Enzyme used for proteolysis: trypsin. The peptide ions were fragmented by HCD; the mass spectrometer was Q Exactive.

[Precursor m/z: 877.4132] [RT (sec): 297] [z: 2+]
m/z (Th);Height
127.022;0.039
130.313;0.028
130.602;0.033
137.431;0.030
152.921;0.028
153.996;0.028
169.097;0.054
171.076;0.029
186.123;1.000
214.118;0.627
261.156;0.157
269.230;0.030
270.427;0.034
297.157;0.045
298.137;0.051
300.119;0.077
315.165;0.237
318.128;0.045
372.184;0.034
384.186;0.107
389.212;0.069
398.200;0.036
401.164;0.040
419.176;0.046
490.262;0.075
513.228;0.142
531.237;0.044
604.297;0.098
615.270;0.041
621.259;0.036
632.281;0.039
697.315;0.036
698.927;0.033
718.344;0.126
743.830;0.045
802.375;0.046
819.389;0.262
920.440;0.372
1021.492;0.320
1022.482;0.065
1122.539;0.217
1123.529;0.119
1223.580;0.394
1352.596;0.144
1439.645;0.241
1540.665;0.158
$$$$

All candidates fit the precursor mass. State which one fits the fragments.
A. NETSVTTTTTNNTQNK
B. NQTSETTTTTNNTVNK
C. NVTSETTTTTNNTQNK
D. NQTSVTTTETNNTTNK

Option C: NVTSETTTTTNNTQNK. b and y ions matched in the spectrum: 12 for A, 1 for B, 15 for C and 3 for D.

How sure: secure
Annotation:
y2: 261.156
y3: 389.212
y4: 490.262
y5: 604.297
y6: 718.344
y7: 819.389
y8: 920.440
y9: 1021.492
y10: 1122.539
y11: 1223.580
y12: 1352.596
y13: 1439.645
b2: 214.118
b3: 315.165
b5: 531.237
b6: 632.281
y3-NH3: 372.184
y7-NH3: 802.375
b3-H2O: 297.157
b3-NH3: 298.137
b4-H2O: 384.186
b5-H2O: 513.228
b6-NH3: 615.270
a2: 186.123
int. TSE-H2O: 300.119
int. TSE: 318.128
int. TSET: 419.176